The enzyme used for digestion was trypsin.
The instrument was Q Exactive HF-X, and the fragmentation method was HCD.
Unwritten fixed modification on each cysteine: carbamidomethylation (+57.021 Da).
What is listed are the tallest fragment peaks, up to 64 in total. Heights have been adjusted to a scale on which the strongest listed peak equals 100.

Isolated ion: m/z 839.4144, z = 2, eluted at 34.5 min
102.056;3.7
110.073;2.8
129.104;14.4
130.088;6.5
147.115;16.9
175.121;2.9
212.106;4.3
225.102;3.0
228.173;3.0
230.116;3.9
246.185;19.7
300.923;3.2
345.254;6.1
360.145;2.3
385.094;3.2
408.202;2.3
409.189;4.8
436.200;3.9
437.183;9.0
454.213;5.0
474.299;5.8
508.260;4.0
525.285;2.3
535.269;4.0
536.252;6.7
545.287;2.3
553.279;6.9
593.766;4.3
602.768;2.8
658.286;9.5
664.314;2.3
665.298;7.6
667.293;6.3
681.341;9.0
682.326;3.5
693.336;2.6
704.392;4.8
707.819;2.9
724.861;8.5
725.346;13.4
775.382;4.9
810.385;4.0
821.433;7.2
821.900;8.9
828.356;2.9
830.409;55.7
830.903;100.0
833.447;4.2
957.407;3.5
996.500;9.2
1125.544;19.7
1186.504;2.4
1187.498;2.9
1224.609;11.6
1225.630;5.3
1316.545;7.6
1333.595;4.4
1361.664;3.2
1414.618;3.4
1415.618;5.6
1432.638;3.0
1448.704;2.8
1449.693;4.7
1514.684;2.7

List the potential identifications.
1. QTSHVEYETEEVVK	0.99

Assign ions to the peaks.
mz,ion
102.056,E immonium
110.073,H immonium
129.104,y1-H2O
130.088,y1-NH3
147.115,y1
212.106,b2-H2O
225.102,internal-SH
228.173,y2-H2O
230.116,b2
246.185,y2
345.254,y3
360.145,internal-ETE
436.200,b4-H2O
437.183,b4-NH3
454.213,b4
474.299,y4
525.285,a5
535.269,b5-H2O
536.252,b5-NH3
553.279,b5
593.766,b10-H2O^2
602.768,b10^2
658.286,b11-H2O^2
664.314,b6-H2O
665.298,b6-NH3
667.293,b11^2
681.341,y11^2
682.326,b6
704.392,y6
707.819,b12-H2O^2
724.861,y12^2
775.382,y13^2
828.356,b7-NH3
830.409,parent-H2O^2
830.903,parent-NH3^2
957.407,b8-NH3
996.500,y8
1125.544,y9
1186.504,b10-H2O
1187.498,b10-NH3
1224.609,y10
1316.545,b11-NH3
1361.664,y11
1414.618,b12-H2O
1415.618,b12-NH3
1432.638,b12
1448.704,y12
1514.684,b13-NH3

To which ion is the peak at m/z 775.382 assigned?
The ion observed at m/z 775.382 is y13^2. It represents the last 13 residues (TSHVEYETEEVVK), charge 2+.

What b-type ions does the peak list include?
b2, b4, b5, b6, b10, b11 and b12.

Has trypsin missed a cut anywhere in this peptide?
Zero.